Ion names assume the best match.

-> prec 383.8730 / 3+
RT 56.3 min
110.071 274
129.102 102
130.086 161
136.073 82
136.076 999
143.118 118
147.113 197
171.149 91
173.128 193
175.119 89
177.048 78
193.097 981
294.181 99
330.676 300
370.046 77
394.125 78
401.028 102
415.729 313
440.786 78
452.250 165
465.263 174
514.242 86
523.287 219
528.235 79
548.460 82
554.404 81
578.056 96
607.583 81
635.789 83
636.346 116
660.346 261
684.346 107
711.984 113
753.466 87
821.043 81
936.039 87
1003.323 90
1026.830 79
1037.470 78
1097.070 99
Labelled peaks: {"immonium H": 110.071, "y1-H2O": 129.102, "y1-NH3": 130.086, "immonium Y": 136.076, "y1": 147.113, "a2": 193.097, "y2": 294.181, "y6++": 330.676, "y8++": 415.729, "y4": 452.250, "y9++": 465.263, "y5": 523.287, "y6": 660.346}
ID: GYVGIHATGFK
Posterior probability: 0.99
PTMs: none
Chemical formula: C54H80N14O14
Mass error: -0.6 ppm
Intensity explained: 63%
Bonds covered: 7 of 10
Protein: RNA helicase (CHLRE_17g719000v5, A8JIJ1)
Position in protein: 33-43
Species: Chlamydomonas reinhardtii
Precursor neutral mass: 1148.597 Da

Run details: The sample was prepared from Chlamydomonas reinhardtii. Sample conditions: material: soluble secretome of mating gametes; extract: SDS-PAGE gel slice, tryptic digest. Proteolysis: trypsin. The experiment used Orbitrap Fusion as its mass spectrometer.